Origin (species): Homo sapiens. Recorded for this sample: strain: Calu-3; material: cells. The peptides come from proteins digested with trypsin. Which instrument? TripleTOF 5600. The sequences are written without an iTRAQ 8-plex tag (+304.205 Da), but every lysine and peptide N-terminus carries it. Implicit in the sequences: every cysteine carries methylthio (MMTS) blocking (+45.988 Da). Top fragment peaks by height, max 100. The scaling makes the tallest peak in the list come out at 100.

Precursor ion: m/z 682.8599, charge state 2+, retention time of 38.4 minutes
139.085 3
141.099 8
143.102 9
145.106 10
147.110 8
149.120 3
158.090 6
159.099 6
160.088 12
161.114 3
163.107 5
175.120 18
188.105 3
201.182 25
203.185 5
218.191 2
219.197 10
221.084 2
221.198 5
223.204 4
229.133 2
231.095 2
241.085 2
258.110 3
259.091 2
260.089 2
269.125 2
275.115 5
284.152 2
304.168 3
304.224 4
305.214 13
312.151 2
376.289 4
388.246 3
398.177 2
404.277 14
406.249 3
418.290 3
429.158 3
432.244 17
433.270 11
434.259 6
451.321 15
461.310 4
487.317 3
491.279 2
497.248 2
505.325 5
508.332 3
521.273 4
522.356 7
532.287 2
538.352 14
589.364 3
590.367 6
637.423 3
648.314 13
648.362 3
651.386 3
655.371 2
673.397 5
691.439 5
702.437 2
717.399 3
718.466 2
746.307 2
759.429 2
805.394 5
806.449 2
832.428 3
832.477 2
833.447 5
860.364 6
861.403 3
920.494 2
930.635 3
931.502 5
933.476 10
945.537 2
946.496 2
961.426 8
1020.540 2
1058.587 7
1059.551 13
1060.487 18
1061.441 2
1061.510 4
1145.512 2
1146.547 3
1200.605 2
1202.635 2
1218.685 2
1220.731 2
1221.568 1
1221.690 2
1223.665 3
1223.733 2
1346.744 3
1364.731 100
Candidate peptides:
1. VTPDTDWAR: good, 95%
Mods: only the fixed ones
Chemical formula: C53[13C]7H93N16[15N]O19
Calculated monoisotopic mass: 1363.7039 Da
Precursor error: +1.0 ppm
Intensity explained: 17%
Backbone bonds with an ion: 5 of 8
Neutral mass: 1363.705 Da
Stretches of unproven order: P3-D4, T5-D6, W7-A8
Peak annotations: y1-NH3 = 158.090, y1 = 175.120, y2-NH3 = 229.133, a1 = 376.289, b1 = 404.277, y3 = 432.244, b2-H2O = 487.317, b2 = 505.325, y5 = 648.314, b4 = 717.399, y6-NH3 = 746.307, b6 = 933.476, y8 = 961.426